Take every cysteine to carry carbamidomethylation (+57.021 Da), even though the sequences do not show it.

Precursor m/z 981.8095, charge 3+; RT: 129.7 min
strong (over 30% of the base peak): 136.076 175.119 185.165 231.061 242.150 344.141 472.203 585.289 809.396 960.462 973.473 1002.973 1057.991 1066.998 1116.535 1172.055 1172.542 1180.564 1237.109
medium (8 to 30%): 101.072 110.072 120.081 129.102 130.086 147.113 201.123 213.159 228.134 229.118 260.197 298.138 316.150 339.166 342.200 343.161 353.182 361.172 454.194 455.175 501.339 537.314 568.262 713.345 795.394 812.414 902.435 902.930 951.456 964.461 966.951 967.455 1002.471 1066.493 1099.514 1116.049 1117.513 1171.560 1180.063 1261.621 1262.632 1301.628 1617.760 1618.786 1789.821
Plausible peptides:
* N[Deamidated]DLQLQVQAEADGLADAEERCDQLIK, probability 0.98
From protein: Myosin-4 (Myh4, Q5SX39)
Protein's organism: Mus musculus
Ions assigned: 101.072 [immonium Q], 129.102 [y1-18], 130.086 [y1-17], 147.113 [y1], 231.061 [b2], 242.150 [internal GLA], 260.197 [y2], 316.150 [a3], 344.141 [b3], 454.194 [b4-18], 455.175 [b4-17], 472.203 [b4], 501.339 [y4], 568.262 [b5-17], 585.289 [b5], 713.345 [b6], 795.394 [b7-17], 809.396 [y14(2+)], 812.414 [b7], 902.435 [y16(2+)], 902.930 [y16(2+)+i], 966.951 [y17(2+)], 1002.471 [y18(2+)], 1002.973 [y18(2+)+i], 1057.991 [y19-17(2+)], 1066.493 [y19(2+)], 1180.063 [y21(2+)], 1261.621 [y10], 1262.632 [y10+i]

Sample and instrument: Sample from Mus musculus. Recorded for this sample: genotype: wild type; material: skeletal muscle; extract: integral membrane fraction (carbonate-extracted); time: adult. Protease: trypsin.